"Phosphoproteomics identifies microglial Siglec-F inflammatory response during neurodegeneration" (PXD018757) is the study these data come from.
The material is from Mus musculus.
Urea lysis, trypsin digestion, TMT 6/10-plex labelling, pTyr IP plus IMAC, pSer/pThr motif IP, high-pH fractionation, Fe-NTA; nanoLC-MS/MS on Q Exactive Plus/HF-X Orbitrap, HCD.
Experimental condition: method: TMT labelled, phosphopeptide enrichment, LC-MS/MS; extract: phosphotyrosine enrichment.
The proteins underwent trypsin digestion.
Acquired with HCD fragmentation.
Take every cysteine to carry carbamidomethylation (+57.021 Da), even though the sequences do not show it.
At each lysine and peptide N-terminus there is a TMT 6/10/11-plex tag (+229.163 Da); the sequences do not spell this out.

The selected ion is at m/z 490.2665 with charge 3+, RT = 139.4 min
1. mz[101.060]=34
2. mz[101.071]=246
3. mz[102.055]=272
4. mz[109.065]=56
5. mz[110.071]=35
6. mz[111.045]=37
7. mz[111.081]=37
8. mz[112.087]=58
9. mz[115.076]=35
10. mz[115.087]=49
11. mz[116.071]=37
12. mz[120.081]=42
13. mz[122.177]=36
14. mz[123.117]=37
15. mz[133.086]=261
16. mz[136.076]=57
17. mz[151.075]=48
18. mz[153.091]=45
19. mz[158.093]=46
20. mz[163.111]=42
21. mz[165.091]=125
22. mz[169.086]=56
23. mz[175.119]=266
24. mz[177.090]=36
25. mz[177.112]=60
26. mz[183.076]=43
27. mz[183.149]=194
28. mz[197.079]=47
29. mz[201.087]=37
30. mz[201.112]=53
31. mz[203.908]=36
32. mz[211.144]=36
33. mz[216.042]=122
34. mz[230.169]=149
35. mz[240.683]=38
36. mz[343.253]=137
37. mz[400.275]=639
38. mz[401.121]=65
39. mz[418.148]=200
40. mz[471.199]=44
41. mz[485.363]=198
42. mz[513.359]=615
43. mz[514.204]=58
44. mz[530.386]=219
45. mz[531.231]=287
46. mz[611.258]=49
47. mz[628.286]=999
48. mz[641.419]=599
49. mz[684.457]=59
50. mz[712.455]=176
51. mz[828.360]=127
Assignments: 175.119: y1, 418.148: y2, 531.231: y3, 628.286: y4, 828.360: y6, 343.253: b1, 400.275: b2, 513.359: b3, 641.419: b4, 712.455: b5, 158.093: y1-NH3, 401.121: y2-NH3, 514.204: y3-NH3, 611.258: y4-NH3, 485.363: a3, 684.457: a5, 183.076: internal AE-H2O, 183.149: internal PL-CO, 201.087: internal AE, 211.144: internal PL, 101.071: immonium Q, 102.055: immonium E, 112.087: immonium R-NH3, 136.076: immonium Y, 216.042: immonium Y(ph), 230.169: whole tag
Candidate: LGIQAEPLY(ph)R [almost certain]
Chemical formula: C61[13C]4H107N15[15N]O20P; Share of listed intensity explained: 79%; Cleavages seen: 9 of 9; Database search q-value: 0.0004; Observed mass: 1467.778 Da